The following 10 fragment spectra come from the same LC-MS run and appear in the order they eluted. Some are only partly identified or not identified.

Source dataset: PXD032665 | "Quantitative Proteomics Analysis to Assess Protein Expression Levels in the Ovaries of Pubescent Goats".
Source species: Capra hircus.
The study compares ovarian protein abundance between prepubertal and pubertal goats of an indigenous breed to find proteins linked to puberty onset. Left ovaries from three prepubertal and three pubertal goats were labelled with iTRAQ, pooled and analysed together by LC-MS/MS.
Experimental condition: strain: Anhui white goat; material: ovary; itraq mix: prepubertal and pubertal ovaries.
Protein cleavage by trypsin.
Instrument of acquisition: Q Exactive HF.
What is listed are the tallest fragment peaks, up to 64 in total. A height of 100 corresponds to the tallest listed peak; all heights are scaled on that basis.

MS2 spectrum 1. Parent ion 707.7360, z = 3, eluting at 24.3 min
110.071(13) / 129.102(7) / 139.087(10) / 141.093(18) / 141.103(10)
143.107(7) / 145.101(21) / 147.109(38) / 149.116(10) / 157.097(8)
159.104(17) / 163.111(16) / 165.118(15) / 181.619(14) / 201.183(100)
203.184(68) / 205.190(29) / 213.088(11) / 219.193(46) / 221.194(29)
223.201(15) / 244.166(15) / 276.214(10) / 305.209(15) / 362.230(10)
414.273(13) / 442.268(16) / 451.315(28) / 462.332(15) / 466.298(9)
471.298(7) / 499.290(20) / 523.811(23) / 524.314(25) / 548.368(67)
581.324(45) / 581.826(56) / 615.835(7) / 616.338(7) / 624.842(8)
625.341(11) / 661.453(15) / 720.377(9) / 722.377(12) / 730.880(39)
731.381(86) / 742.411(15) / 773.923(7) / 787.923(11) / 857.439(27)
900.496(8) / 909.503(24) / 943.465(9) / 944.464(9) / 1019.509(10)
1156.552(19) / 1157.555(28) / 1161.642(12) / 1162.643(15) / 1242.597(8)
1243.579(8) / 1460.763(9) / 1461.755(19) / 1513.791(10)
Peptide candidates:
  [+304.2054]-H[+57.0215]K[+304.2054]DDSPDLPK[+304.2054] | 0.70
Peak labels:
- 548.368: y2
- 581.826: b4++ M+1
- 581.324: b4++
- 730.880: b7++
- 451.315: y1
- 524.314: b3++ M+1
- 523.811: b3++
- 499.290: b1
- 1162.643: b4 M+1
- 305.209: tag ion
- 661.453: y3
- 110.071: imm(H)
- 1161.642: b4
- 625.341: b5++ M+1
- 1460.763: b7
- 466.298: b2++
- 624.842: b5++
- 616.338: b5-H2O++ M+1
- 471.298: a1
- 615.835: b5-H2O++

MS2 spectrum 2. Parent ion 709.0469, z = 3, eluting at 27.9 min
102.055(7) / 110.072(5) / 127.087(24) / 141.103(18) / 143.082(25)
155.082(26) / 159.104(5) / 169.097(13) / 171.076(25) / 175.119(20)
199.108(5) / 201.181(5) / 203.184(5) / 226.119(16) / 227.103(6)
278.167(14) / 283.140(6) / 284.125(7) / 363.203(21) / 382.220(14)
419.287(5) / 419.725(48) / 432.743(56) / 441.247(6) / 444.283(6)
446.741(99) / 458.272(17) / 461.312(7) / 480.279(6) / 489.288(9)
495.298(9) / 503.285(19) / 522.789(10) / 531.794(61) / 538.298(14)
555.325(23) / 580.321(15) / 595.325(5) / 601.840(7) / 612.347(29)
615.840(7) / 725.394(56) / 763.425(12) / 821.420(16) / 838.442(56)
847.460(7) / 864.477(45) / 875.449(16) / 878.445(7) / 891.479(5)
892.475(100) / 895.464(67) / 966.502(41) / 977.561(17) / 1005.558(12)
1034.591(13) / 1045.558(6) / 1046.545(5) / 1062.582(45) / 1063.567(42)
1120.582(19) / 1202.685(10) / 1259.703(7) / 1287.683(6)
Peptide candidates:
  [+304.2054]-RGSTGEIGPAGP[+15.9949]P[+15.9949]GPP[+15.9949]GLR | 0.75
Peak labels:
- 892.475: b6
- 446.741: b6++
- 895.464: y9
- 531.794: b8++
- 725.394: y7
- 838.442: y8
- 419.725: y8++
- 1062.582: b8
- 966.502: y10
- 612.347: y6
- 155.082: int(GP)
- 143.082: int(GP[+15.9949]-CO)
- 171.076: int(GP[+15.9949])
- 127.087: int(GP-CO)
- 555.325: y5
- 363.203: y7++
- 175.119: y1
- 503.285: b7++
- 1120.582: y12
- 141.103: int(PA-CO)
- 977.561: a7
- 458.272: y4
- 226.119: int(GPA)
- 821.420: y8-NH3
- 875.449: b6-NH3
- 580.321: b9++
- 538.298: y5-NH3
- 278.167: y5++
- 382.220: b5++
- 169.097: int(PA)
- 1034.591: a8
- 763.425: b5
- 1005.558: b7
- 522.789: b8-H2O++
- 615.840: b10++
- 461.312: b1
- 284.125: int(GP[+15.9949]P[+15.9949])
- 102.055: imm(E)
- 878.445: y9-NH3
- 1259.703: a11
- 227.103: int(P[+15.9949]P[+15.9949])
- 1045.558: b8-NH3
- 1287.683: b11
- 283.140: int(GPAG)
- 441.247: y4-NH3
- 595.325: y6-NH3
- 199.108: int(P[+15.9949]P[+15.9949]-CO)

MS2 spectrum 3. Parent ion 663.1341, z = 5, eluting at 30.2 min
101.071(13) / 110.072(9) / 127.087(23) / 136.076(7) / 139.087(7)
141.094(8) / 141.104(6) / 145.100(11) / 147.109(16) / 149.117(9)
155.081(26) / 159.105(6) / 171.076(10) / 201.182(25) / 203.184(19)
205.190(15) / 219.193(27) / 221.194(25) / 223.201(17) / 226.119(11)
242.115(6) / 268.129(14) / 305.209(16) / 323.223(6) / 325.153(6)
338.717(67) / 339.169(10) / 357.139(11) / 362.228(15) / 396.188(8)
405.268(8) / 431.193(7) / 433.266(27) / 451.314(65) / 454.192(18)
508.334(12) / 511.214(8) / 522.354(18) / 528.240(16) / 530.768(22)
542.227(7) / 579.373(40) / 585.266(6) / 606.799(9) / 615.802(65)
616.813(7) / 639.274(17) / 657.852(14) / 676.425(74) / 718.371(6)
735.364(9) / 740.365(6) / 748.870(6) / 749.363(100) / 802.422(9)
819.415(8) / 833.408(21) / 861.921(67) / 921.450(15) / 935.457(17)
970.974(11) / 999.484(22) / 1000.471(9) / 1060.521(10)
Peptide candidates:
  [+304.2054]-GAP[+15.9949]GDRGEP[+15.9949]GPP[+15.9949]GPAGFAGPP[+15.9949]GADGQPGAK[+304.2054] | 0.65
Peak labels:
- 749.363: b13++
- 676.425: y4
- 861.921: b16++
- 338.717: y4++
- 615.802: b10++
- 451.314: y1
- 579.373: y3
- 433.266: b2
- 155.081: int(GP)
- 127.087: int(GP-CO)
- 999.484: b19++
- 530.768: b8++
- 833.408: b15++
- 454.192: int(PP[+15.9949]GAD)
- 522.354: y2
- 935.457: b17++
- 305.209: tag ion
- 362.228: b1
- 657.852: y11++
- 268.129: int(P[+15.9949]GP)
- 101.071: imm(Q)
- 357.139: int(AP[+15.9949]GD)
- 970.974: b18++
- 226.119: int(QP)
- 1060.521: b8
- 171.076: int(P[+15.9949]G)
- 606.799: b10-H2O++
- 405.268: a2
- 396.188: int(P[+15.9949]GPAG)
- 511.214: int(PP[+15.9949]GADG)
- 718.371: b5
- 740.365: b13-H2O++
- 242.115: int(AP[+15.9949]G)

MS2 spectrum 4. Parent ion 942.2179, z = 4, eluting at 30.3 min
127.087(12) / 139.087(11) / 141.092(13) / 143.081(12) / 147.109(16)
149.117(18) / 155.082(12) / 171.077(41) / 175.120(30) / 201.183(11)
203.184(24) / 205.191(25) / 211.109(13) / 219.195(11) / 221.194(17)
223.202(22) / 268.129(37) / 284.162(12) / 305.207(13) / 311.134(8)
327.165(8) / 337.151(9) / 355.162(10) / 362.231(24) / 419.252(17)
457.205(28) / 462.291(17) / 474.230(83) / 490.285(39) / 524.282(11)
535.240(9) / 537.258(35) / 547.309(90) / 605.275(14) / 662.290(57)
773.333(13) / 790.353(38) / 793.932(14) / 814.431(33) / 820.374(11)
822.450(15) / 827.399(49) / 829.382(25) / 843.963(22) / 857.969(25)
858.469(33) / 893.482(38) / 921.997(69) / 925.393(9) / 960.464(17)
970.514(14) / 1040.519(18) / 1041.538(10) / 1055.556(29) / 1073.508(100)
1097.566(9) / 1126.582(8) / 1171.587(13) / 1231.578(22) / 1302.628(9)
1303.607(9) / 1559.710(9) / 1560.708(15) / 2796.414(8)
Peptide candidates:
  [+304.2054]-GGAGPP[+15.9949]GPEGGK[+304.2054]GAAGPP[+15.9949]GPP[+15.9949]GSAGTP[+15.9949]GLQGMP[+15.9949]GER | 0.70
Peak labels:
- 1073.508: y10
- 547.309: b4
- 474.230: y4
- 921.997: b16++
- 662.290: y6
- 171.077: int(P[+15.9949]G)
- 490.285: b3
- 893.482: b15++
- 790.353: y7
- 268.129: int(GPP[+15.9949])
- 537.258: y10++
- 814.431: b7
- 858.469: b14++ M+1
- 175.120: y1
- 1055.556: b19++
- 457.205: y4-NH3
- 857.969: b14++
- 362.231: b1
- 1231.578: y12
- 1040.519: b9
- 960.464: y9
- 419.252: b2
- 462.291: a3
- 822.450: b13++
- 1560.708: y16 M+1
- 970.514: b17++
- 605.275: y5
- 793.932: b12++
- 211.109: int(PP[+15.9949])
- 773.333: y7-NH3
- 127.087: int(GP-CO)
- 143.081: int(AA)
- 284.162: int(P[+15.9949]GL)
- 155.082: int(GP)
- 820.374: y17-NH3++
- 355.162: int(PP[+15.9949]GS)
- 1559.710: y16
- 1097.566: b10
- 1302.628: y13

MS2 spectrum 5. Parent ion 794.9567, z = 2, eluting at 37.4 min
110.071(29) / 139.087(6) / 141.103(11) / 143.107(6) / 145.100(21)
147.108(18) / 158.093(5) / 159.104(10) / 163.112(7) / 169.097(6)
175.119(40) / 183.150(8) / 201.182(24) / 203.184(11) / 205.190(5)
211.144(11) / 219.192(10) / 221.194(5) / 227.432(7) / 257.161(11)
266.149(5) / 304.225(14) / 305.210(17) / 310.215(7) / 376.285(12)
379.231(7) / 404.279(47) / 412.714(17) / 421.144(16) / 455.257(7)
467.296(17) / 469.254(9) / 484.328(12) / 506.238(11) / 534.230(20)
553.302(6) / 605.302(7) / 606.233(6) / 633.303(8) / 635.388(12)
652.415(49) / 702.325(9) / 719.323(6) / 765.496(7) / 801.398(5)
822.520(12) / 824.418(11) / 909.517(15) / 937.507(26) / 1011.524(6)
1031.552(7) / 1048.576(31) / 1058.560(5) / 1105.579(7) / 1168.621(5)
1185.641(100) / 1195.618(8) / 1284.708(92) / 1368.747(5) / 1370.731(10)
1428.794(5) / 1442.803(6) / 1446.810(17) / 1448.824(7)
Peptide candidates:
  [+304.2054]-VHN[-17.0265]EGLPAPIVR | 0.75
Peak labels:
- 1185.641: y11
- 652.415: y6
- 404.279: b1
- 175.119: y1
- 1048.576: y10
- 110.071: imm(H)
- 937.507: b6
- 467.296: y4-NH3
- 305.210: tag ion
- 421.144: int(HN[-17.0265]EG)
- 484.328: y4
- 635.388: y6-NH3
- 376.285: a1
- 822.520: y8
- 211.144: int(LP)
- 824.418: b5
- 141.103: int(PA-CO)
- 257.161: y2-NH3
- 469.254: b6++
- 183.150: int(LP-CO)
- 1031.552: y10-NH3
- 1105.579: b8
- 310.215: int(PIV)
- 765.496: y7
- 553.302: b8++
- 169.097: int(PA)
- 266.149: int(PAP)
- 1168.621: y11-NH3
- 158.093: y1-NH3

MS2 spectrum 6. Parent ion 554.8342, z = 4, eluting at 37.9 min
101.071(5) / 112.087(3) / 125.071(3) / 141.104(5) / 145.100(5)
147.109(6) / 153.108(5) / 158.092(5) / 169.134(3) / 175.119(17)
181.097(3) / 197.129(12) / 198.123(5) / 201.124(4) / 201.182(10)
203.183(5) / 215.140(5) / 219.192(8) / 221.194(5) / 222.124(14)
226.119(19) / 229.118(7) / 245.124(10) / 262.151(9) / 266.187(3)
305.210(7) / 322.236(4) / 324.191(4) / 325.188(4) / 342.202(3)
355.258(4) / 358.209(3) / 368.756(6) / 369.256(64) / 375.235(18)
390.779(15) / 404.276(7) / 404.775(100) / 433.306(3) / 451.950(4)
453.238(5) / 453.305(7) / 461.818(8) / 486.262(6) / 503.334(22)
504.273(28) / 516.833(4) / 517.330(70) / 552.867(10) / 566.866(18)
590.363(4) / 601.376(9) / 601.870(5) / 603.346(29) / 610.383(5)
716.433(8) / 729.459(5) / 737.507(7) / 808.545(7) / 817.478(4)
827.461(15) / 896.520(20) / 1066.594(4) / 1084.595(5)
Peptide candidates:
  [+304.2054]-K[+304.2054]APQVSTPT[-18.0106]LVEISR | 0.40
  [+304.2054]-K[+304.2054]APQVST[-18.0106]PTLVEISR | 0.25
  [+304.2054]-K[+304.2054]APQVS[-18.0106]TPTLVEISR | 0.15
Same sequence; the site is what is uncertain.
Peak labels (top candidate):
- 404.775: b2++
- 517.330: b4++
- 369.256: b1++
- 603.346: y5
- 504.273: y4
- 896.520: y8
- 226.119: int(PQ)
- 566.866: b5++
- 375.235: y3
- 175.119: y1
- 197.129: int(T[-18.0106]L)
- 245.124: y2-NH3
- 262.151: y2
- 601.376: b6-H2O++
- 716.433: y6
- 737.507: b1
- 305.210: tag ion
- 229.118: int(VE)
- 808.545: b2
- 453.305: b3++
- 486.262: y4-H2O
- 101.071: imm(Q)
- 610.383: b6++
- 158.092: y1-NH3
- 198.123: int(PQ-CO)
- 1084.595: y10
- 601.870: b6-NH3++
- 324.191: int(LVE-H2O)
- 325.188: int(PQV)
- 1066.594: y10-H2O
- 201.124: int(IS)
- 181.097: int(PT[-18.0106])
- 358.209: y3-NH3
- 112.087: imm(R-NH3)
- 342.202: int(LVE)
- 169.134: int(T[-18.0106]L-CO)

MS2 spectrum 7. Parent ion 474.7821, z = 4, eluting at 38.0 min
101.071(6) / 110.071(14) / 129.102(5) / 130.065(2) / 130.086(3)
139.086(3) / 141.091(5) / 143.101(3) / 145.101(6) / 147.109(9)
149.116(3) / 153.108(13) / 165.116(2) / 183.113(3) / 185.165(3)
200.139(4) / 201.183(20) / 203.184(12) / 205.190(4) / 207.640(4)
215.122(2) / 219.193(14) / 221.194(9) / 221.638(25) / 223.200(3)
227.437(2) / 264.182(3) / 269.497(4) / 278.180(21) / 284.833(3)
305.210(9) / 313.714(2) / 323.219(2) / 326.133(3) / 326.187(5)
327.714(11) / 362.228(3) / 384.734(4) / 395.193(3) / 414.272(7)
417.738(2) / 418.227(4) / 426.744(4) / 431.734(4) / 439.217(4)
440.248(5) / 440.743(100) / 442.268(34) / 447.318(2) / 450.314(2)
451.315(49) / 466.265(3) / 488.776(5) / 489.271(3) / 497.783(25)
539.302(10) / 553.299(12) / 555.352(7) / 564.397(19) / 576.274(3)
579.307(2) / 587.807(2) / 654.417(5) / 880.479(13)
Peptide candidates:
  [+304.2054]-HLVD[-18.0106]EPQNLIK[+304.2054] | 0.60
  [+304.2054]-HLVDE[-18.0106]PQNLIK[+304.2054] | 0.30
Same sequence; the site is what is uncertain.
Peak labels (top candidate):
- 440.743: b5++
- 451.315: y1
- 442.268: b1
- 221.638: b1++
- 278.180: b2++
- 564.397: y2
- 110.071: imm(H)
- 880.479: b5
- 553.299: b7++
- 327.714: b3++
- 305.210: tag ion
- 414.272: a1
- 555.352: b2
- 101.071: imm(Q)
- 654.417: b3
- 431.734: b5-H2O++
- 439.217: int(LVD[-18.0106]E)
- 489.271: b6++
- 326.133: int(VD[-18.0106]E)

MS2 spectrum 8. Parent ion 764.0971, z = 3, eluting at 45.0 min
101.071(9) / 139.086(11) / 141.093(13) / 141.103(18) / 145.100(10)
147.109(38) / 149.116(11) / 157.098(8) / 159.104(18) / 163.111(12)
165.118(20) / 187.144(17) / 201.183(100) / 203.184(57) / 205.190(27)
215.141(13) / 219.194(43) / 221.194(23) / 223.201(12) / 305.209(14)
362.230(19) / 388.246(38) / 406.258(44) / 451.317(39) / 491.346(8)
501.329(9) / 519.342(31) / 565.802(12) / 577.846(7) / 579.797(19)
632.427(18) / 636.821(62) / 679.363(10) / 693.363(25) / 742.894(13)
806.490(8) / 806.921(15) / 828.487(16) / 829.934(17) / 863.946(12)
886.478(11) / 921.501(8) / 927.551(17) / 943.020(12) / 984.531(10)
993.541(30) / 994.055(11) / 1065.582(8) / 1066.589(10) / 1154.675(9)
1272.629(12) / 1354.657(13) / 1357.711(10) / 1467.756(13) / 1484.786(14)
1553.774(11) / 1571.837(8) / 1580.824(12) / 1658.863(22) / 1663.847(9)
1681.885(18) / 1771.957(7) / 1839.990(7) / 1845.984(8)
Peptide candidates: none found

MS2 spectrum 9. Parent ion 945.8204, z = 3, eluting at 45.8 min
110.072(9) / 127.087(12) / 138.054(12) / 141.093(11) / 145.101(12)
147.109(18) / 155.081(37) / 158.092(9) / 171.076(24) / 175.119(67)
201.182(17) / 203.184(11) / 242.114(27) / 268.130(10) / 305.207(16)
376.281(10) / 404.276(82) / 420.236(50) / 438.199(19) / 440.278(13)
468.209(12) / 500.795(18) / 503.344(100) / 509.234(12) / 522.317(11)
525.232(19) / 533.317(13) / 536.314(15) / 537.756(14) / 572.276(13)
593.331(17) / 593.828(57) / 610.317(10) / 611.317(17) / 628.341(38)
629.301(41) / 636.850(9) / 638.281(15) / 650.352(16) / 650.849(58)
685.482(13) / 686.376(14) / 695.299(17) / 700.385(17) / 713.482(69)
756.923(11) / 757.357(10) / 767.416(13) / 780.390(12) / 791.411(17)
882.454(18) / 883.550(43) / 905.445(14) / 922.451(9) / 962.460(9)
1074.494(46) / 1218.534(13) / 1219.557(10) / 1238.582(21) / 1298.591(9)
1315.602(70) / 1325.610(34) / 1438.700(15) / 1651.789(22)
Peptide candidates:
  [+304.2054]-VVPLP[+15.9949]GPP[+15.9949]GAEGLPGSP[+15.9949]GFQGPQGDR | 0.35
Peak labels:
- 503.344: b2
- 404.276: b1
- 1315.602: y13
- 713.482: b4
- 175.119: y1
- 1074.494: y10
- 883.550: b6
- 629.301: y6
- 242.114: int(P[+15.9949]GA)
- 438.199: int(P[+15.9949]GPP[+15.9949]G)
- 525.232: int(PP[+15.9949]GAEG)
- 537.756: y10++
- 1218.534: y12
- 572.276: y5
- 509.234: int(P[+15.9949]GPP[+15.9949]GA)
- 468.209: int(PP[+15.9949]GAE)
- 268.130: int(P[+15.9949]GP)
- 376.281: a1
- 757.357: y7
- 1298.591: y13-NH3
- 158.092: y1-NH3

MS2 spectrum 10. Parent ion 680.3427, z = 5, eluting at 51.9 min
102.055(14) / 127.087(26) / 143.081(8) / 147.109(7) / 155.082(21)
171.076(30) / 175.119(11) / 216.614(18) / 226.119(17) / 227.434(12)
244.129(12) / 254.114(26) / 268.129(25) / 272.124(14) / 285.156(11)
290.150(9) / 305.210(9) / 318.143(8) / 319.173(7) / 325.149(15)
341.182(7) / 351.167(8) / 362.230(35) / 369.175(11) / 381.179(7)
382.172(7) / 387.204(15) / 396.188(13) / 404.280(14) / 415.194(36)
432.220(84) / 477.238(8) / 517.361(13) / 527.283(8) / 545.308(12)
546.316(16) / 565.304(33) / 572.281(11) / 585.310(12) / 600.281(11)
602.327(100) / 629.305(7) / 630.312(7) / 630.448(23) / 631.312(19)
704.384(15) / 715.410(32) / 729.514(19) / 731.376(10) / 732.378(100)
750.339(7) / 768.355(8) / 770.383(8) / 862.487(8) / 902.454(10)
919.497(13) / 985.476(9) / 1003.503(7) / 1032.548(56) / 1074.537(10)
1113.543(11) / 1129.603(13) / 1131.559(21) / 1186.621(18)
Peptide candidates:
  [+304.2054]-GPSGEP[+15.9949]GTAGPP[+15.9949]GTP[+15.9949]GPQGFLGPP[+15.9949]GFLGLP[+15.9949]GSR | 0.60
Peak labels:
- 732.378: b5
- 602.327: y6
- 432.220: y4
- 1032.548: y10
- 415.194: y4-NH3
- 565.304: y11++
- 715.410: y7
- 171.076: int(P[+15.9949]G)
- 254.114: int(P[+15.9949]GT-H2O)
- 127.087: int(GP-CO)
- 268.129: int(GPP[+15.9949])
- 155.082: int(GP)
- 1131.559: b10
- 1186.621: y12
- 216.614: y4++
- 226.119: int(PQ)
- 546.316: b3
- 704.384: a5
- 325.149: int(GPP[+15.9949]G)
- 272.124: int(P[+15.9949]GT)
- 102.055: imm(E)
- 919.497: y9
- 396.188: int(P[+15.9949]GPQ)
- 1129.603: y11
- 545.308: y5
- 175.119: y1
- 1113.543: b10-H2O
- 600.281: int(P[+15.9949]GPQGF)
- 369.175: int(PP[+15.9949]GT)
- 1074.537: b9
- 902.454: b7
- 318.143: int(P[+15.9949]GF)
- 143.081: int(P[+15.9949]G-CO)
- 862.487: y8
- 1003.503: b8
- 341.182: int(GLP[+15.9949]G)
- 319.173: y3